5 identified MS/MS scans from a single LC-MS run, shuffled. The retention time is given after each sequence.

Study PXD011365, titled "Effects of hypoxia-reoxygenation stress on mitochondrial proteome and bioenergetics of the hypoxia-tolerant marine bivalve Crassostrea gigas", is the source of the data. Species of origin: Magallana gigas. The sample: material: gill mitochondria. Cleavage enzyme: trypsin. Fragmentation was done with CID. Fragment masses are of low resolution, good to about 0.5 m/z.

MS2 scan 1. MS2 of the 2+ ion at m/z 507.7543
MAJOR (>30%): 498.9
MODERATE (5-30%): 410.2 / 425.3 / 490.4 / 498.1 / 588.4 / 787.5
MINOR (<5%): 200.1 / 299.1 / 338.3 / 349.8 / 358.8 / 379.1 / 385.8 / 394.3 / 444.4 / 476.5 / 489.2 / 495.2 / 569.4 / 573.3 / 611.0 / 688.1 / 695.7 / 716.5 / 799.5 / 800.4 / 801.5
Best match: QVAQYSYR
Probability: 0.99
Interpreted peaks:
  338.3 y(2)
  425.3 y(3)
  588.4 y(4)
  787.5 y(6)
  394.3 y(6)++
  573.3 b(5)-NH3
  200.1 a(2)
  498.9 prec-H2O++
Recorded at 16.2 min

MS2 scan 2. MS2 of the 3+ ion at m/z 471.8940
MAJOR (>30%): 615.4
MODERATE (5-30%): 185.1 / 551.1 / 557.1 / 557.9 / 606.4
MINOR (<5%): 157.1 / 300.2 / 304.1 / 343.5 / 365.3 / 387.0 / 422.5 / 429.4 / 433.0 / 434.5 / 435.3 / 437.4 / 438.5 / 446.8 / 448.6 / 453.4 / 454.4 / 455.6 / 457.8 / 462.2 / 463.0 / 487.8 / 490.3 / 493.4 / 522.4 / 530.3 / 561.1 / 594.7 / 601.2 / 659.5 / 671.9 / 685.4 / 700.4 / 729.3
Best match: ALDEATKYSMER
Probability: 0.99
Interpreted peaks:
  304.1 y(2)
  435.3 y(3)
  522.4 y(4)
  685.4 y(5)
  457.8 y(7)++
  493.4 y(8)++
  615.4 y(10)++
  671.9 y(11)++
  185.1 b(2)
  601.2 b(6)
  606.4 y(10)-H2O++
Recorded at 32.6 min

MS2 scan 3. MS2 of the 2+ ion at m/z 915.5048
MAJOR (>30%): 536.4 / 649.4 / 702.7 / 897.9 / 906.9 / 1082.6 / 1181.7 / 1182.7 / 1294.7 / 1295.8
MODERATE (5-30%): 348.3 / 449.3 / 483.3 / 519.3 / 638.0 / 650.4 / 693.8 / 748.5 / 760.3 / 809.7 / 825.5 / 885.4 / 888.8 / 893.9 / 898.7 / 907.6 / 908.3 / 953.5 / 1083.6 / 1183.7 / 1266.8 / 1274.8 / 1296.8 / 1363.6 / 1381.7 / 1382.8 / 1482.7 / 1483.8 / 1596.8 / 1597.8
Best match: IVVDELRQEVLSTNSK
Probability: 0.99
Interpreted peaks:
  348.3 y(3)
  449.3 y(4)
  536.4 y(5)
  649.4 y(6)
  748.5 y(7)
  1274.8 y(11)
  638.0 y(11)++
  702.7 y(12)++
  760.3 y(13)++
  809.7 y(14)++
  825.5 b(7)
  953.5 b(8)
  1082.6 b(9)
  1181.7 b(10)
  1294.7 b(11)
  1381.7 b(12)
  1482.7 b(13)
  1596.8 b(14)
  519.3 y(5)-NH3
  1363.6 b(12)-H2O
  1266.8 a(11)
  906.9 prec-H2O++
  650.4 y(6) M+1
  1083.6 b(9) M+1
  1182.7 b(10) M+1
  1295.8 b(11) M+1
  1382.8 b(12) M+1
  1483.8 b(13) M+1
  1597.8 b(14) M+1
Recorded at 56.7 min

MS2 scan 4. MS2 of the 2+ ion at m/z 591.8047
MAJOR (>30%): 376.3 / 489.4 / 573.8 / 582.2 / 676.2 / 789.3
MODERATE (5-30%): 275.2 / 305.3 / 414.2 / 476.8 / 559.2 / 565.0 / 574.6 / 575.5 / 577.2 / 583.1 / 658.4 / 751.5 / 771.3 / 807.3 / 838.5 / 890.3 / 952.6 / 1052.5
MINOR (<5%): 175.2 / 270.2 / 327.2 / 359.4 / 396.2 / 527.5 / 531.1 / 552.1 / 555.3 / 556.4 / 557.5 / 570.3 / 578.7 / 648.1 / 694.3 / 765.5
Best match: ETGGSYVITQK
Probability: 0.99
Interpreted peaks:
  275.2 y(2)
  376.3 y(3)
  489.4 y(4)
  751.5 y(6)
  838.5 y(7)
  952.6 y(9)
  476.8 y(9)++
  527.5 y(10)++
  694.3 b(7)
  807.3 b(8)
  570.3 y(5)-H2O
  270.2 b(3)-H2O
  327.2 b(4)-H2O
  414.2 b(5)-H2O
  577.2 b(6)-H2O
Recorded at 24.2 min

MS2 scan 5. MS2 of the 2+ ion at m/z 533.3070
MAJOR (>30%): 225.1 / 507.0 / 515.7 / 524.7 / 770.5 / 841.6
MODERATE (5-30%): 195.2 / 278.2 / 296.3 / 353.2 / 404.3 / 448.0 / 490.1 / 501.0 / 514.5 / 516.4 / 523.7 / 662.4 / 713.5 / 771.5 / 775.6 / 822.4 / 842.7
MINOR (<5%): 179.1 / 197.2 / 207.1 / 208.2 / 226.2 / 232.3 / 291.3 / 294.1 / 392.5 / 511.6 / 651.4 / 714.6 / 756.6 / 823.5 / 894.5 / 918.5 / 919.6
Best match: SHAGPVIIGSK
Probability: 0.99
Interpreted peaks:
  291.3 y(3)
  404.3 y(4)
  713.5 y(7)
  770.5 y(8)
  841.6 y(9)
  490.1 y(10)++
  225.1 b(2)
  296.3 b(3)
  353.2 b(4)
  662.4 b(7)
  775.6 b(8)
  919.6 b(10)
  207.1 b(2)-H2O
  278.2 b(3)-H2O
  197.2 a(2)
  524.7 prec-H2O++
  714.6 y(7) M+1
  771.5 y(8) M+1
  842.7 y(9) M+1
Recorded at 13.5 min